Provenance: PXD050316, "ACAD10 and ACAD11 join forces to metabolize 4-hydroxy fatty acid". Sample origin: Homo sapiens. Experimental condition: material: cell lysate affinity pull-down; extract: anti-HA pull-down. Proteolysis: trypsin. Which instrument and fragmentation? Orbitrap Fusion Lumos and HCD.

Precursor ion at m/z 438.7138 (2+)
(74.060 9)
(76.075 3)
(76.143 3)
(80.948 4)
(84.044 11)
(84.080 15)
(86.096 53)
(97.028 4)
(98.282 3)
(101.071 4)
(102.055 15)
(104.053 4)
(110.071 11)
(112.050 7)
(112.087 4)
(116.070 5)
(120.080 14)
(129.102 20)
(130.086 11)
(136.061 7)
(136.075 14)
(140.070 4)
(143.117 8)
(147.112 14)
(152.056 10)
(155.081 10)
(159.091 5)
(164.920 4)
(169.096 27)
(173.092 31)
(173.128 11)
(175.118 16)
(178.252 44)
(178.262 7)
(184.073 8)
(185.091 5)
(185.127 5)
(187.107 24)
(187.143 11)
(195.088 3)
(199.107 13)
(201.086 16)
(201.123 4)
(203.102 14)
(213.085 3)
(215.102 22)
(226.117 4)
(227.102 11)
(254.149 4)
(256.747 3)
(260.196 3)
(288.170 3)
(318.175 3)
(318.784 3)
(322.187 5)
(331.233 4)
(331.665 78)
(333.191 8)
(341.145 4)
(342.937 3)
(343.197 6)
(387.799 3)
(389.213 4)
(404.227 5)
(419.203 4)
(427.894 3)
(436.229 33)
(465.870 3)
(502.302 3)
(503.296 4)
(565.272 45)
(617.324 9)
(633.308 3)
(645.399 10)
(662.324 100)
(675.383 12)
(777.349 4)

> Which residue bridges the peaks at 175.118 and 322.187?
The observed gap, 147.069, agrees with the residue mass of phenylalanine (F), 147.068.

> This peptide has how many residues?
Length: 7 residues.

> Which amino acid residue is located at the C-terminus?
Arginine, R.

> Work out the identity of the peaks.
mz,ion
175.118,y(1) +R
322.187,y(2) +F
436.229,y(3) +N
565.272,y(4) +E
662.324,y(5) +P
331.665,y(5)++
777.349,y(6) +D
215.102,b(2) +VD
419.203,y(3)-NH3
187.107,a(2)
341.145,PEN internal
84.044,immonium E-H2O
102.055,immonium E
112.087,immonium R-NH3
120.080,immonium F

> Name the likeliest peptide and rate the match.
VDPENFR
Probability correct: 0.99

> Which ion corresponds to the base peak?
m/z 662.324 is y(5): the last 5 residues (PENFR), charge 1+.

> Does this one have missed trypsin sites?
No site was missed.

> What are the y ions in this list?
y1, y2, y3, y4, y5 and y6.

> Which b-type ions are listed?
b2.